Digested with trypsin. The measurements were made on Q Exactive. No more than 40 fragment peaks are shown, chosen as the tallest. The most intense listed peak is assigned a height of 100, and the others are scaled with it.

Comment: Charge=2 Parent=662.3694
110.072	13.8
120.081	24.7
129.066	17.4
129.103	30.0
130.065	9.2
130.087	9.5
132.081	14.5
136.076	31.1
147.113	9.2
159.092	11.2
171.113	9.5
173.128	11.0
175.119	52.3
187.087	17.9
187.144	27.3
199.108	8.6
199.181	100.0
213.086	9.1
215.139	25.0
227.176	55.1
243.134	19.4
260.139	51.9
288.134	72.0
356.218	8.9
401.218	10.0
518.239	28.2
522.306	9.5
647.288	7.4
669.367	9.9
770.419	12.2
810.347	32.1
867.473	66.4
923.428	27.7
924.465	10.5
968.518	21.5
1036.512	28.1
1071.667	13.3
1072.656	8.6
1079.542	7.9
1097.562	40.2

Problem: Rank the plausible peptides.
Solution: LLETPTFAYLR
Confidence: 99%
Also possible: none found

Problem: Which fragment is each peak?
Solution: F immonium 120.081, Y immonium 136.076, int. TP-28 171.113, y1 175.119, int. TP 199.108, a2 199.181, int. LE-28 215.139, b2 227.176, int. LE 243.134, b3 356.218, y4 522.306, y5 669.367, y6 770.419, y7 867.473, y8 968.518, y9 1097.562

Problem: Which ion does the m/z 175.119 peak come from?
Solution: Ion: y1. m/z: 175.119. Corresponds to the last residue (R), charge 1+.

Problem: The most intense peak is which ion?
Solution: The ion observed at m/z 199.181 is a2. It represents the first 2 residues (LL), charge 1+, minus CO.

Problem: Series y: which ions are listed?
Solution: y1, y4, y5, y6, y7, y8 and y9.